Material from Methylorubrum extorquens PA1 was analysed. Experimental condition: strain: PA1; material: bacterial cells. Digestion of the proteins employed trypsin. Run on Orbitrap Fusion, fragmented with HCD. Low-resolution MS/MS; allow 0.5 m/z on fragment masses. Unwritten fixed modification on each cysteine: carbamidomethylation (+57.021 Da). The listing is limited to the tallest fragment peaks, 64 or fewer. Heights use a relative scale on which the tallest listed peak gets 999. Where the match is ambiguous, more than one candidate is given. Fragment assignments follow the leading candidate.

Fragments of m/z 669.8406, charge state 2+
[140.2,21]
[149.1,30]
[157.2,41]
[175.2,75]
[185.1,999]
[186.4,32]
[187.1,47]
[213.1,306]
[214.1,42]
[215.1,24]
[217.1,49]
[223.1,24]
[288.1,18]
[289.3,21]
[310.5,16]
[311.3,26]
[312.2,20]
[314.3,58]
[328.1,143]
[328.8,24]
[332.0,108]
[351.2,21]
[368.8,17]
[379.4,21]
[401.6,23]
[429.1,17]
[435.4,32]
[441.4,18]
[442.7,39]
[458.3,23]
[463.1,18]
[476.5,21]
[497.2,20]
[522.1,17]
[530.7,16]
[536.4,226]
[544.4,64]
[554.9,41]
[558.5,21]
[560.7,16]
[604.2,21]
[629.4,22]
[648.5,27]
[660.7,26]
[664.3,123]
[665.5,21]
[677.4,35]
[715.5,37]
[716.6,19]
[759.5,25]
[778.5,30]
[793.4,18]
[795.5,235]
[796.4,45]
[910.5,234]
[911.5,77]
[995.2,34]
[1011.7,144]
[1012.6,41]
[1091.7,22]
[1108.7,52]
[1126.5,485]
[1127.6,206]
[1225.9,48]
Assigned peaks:
175.2: y1
435.4: y3
536.4: y4
664.3: y5
795.5: y6
910.5: y7
1011.7: y8
1126.5: y9
213.1: b2
328.1: b3
544.4: b5
157.2: y1-H2O
778.5: y6-NH3
1108.7: y9-H2O
185.1: a2
665.5: y5 13C
796.4: y6 13C
911.5: y7 13C
1012.6: y8 13C
1127.6: y9 13C
Peptide: LVDTDMQTFIR
Match probability: 99%
Chemical formula: C58H95N15O19S
Calculated mass: 1337.6649 Da
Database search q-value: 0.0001
Stretches of unproven order: L1-V2, F9-I10